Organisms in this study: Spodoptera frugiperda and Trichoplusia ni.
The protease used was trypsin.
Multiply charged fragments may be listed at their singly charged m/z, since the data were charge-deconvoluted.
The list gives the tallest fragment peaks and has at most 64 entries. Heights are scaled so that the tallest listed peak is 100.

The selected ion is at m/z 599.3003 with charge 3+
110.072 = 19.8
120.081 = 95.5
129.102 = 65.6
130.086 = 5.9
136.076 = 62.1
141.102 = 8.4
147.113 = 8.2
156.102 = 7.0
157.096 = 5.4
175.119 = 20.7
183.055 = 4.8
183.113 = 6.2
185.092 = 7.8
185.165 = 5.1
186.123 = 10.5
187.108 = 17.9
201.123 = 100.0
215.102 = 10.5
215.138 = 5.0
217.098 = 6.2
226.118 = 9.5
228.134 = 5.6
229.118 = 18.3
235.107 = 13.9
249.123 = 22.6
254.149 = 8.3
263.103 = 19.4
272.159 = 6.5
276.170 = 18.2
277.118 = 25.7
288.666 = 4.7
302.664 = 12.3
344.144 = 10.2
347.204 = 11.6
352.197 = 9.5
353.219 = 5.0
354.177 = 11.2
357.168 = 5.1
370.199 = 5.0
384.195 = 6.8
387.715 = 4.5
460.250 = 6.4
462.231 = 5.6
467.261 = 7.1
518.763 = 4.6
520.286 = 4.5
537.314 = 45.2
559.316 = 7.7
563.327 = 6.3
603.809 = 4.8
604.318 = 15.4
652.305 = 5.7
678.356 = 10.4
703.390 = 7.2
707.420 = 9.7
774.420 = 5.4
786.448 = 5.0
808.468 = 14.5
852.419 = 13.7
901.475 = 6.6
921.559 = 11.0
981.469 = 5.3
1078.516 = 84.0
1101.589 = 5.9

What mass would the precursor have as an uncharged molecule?
With 1.00728 as the proton mass, (m/z − 1.00728) × 3 = 1794.879 Da.

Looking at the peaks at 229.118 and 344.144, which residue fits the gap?
Subtraction gives 115.026, which matches the residue mass of aspartate (D) (115.027).

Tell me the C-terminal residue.
The residue is arginine (R).

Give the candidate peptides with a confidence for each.
* DIDVFKPESLW(+3.99)DTAR (confidence 0.90)

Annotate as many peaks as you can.
201.123: a2 | 120.081: Imm-F | 1078.516: y9 | 175.119: y1 | 229.118: b2 | 852.419: y7 | 347.204: y3 | 344.144: b3 | 652.305: y5 | 462.231: y4 | 981.469: y8 | 603.809: y10 2+